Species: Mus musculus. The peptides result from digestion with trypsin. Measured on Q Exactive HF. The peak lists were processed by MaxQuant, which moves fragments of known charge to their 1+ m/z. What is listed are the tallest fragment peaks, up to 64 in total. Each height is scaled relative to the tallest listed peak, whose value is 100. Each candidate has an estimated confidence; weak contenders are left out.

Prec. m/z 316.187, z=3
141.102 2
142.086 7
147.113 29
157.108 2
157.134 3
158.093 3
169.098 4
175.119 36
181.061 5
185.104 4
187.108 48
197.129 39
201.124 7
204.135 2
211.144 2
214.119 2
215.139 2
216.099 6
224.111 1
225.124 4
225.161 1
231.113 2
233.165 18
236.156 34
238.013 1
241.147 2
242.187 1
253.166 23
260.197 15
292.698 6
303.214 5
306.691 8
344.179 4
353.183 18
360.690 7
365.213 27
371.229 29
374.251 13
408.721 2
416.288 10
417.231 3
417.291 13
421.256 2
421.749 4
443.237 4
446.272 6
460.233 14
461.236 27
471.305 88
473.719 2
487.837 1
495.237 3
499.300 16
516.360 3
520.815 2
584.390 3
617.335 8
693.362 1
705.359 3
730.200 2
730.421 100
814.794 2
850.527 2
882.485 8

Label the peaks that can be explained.
- y1, 175.119
- y2, 303.214
- y3, 374.251
- y4, 471.305
- y4²⁺, 236.156
- y5, 584.390
- y5²⁺, 292.698
- b2, 216.099
- y1-H2O, 157.108
- y1-NH3, 158.093
- y7-NH3²⁺, 421.749

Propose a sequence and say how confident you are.
SQFLPAKR [confident]